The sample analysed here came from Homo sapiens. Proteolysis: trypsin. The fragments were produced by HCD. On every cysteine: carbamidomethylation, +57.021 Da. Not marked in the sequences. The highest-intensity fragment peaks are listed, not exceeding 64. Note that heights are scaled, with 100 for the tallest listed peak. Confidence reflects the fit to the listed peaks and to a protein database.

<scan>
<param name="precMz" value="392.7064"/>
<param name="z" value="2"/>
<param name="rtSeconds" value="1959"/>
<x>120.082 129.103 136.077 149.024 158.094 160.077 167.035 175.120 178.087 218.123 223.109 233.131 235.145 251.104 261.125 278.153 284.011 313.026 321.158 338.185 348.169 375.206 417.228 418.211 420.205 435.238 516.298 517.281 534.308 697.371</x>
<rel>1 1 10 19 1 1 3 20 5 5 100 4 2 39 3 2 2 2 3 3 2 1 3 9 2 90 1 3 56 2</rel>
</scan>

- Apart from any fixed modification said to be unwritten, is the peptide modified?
  No, nothing to report.

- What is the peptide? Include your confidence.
  SYVPYR [99%]

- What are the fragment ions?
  {"immonium Y": 136.077, "y1-NH3": 158.094, "y1": 175.120, "a2": 223.109, "int(PY-CO)": 233.131, "b2": 251.104, "int(PY)": 261.125, "y2-NH3": 321.158, "y2": 338.185, "y3-H2O": 417.228, "y3-NH3": 418.211, "y3": 435.238, "y4-H2O": 516.298, "y4-NH3": 517.281, "y4": 534.308, "y5": 697.371}

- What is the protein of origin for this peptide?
  Kinesin heavy chain isoform 5A (KIF5A, Q12840), residues 275 to 280.

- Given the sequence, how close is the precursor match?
  Theory gives m/z 392.7030; the error is then +8.5 ppm.

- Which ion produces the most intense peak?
  The ion at m/z 223.109 is a2, corresponding to the first 2 residues (SY), charge 1+, minus CO.

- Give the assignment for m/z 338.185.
  Peak m/z 338.185 -> y2: the last 2 residues (YR), charge 1+.